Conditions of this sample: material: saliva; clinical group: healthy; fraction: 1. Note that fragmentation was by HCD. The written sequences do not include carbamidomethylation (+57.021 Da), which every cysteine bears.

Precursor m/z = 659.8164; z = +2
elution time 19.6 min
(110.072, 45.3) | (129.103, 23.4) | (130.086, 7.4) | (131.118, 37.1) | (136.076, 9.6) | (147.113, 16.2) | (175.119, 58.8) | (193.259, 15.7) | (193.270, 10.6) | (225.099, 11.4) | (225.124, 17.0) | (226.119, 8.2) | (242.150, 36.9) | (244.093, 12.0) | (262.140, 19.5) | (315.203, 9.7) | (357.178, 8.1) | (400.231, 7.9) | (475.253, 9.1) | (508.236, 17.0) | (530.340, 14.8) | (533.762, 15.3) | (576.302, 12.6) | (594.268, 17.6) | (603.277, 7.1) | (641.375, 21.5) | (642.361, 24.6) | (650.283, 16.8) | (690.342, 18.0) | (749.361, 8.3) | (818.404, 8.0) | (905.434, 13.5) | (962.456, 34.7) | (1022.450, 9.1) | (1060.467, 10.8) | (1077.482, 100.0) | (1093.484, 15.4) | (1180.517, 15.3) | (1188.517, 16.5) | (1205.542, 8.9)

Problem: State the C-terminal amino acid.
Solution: That is lysine (K).

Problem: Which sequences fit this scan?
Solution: IQDGSQNTNVDK
Match confidence: 99%

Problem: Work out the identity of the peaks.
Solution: y1 (147.113); y2 (262.140); y4 (475.253); y5 (576.302); y6 (690.342); y7 (818.404); y8 (905.434); y9 (962.456); y10 (1077.482); y11 (1205.542); y11(2+) (603.277); b2 (242.150); b3 (357.178); y1-18 (129.103); y1-17 (130.086); y11-17 (1188.517); y11-18(2+) (594.268); b2-17 (225.124); QD internal (244.093)

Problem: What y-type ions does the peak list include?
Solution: y1, y2, y4, y5, y6, y7, y8, y9, y10 and y11.

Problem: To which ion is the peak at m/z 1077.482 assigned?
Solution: The m/z 1077.482 peak is y10, meaning the last 10 residues (DGSQNTNVDK), charge 1+.

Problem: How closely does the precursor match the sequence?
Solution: The computed m/z is 659.8153; the error is therefore +1.6 ppm.